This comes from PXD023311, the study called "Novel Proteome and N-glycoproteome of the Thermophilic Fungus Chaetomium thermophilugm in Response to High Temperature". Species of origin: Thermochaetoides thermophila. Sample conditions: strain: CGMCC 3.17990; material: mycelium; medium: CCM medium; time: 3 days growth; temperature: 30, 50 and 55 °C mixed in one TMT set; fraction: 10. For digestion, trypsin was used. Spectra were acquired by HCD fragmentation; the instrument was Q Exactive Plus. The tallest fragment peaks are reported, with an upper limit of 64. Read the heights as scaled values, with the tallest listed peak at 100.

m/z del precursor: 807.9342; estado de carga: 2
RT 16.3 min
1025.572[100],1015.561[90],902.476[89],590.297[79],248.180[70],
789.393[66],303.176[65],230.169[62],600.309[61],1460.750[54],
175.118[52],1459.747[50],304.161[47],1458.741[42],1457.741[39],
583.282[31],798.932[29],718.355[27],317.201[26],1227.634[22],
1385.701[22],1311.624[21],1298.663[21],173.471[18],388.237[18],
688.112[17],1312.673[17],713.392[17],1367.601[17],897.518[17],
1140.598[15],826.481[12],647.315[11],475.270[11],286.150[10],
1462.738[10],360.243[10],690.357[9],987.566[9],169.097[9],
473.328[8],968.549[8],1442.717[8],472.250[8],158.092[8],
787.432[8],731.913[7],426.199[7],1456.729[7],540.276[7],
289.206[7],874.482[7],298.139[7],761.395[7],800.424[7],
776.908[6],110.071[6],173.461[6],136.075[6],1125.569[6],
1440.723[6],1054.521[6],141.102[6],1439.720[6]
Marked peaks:
175.118  y1
303.176  y2
600.309  y5
713.392  y6
826.481  y7
897.518  y8
968.549  y9
1025.572  y10
1140.598  y11
1227.634  y12
1298.663  y13
317.201  b1
388.237  b2
475.270  b3
590.297  b4
647.315  b5
718.355  b6
789.393  b7
902.476  b8
1015.561  b9
158.092  y1-NH3
286.150  y2-NH3
583.282  y5-NH3
289.206  a1
360.243  a2
690.357  a6
761.395  a7
874.482  a8
987.566  a9
798.932  precursor-H2O++
141.102  internal-PA-CO
169.097  internal-PA
298.139  internal-PAE
426.199  internal-PAEQ
230.169  intact tag
Best hit: [TMT6plex]-SASDGAALIPAEQR
Confidence: 99%
Runners-up: -
Calculated mass: 1613.8576 Da
Error: -2.3 ppm
Matched intensity: 66%
Cleavages seen: 11 of 13
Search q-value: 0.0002
Taxon: Chaetomium thermophilum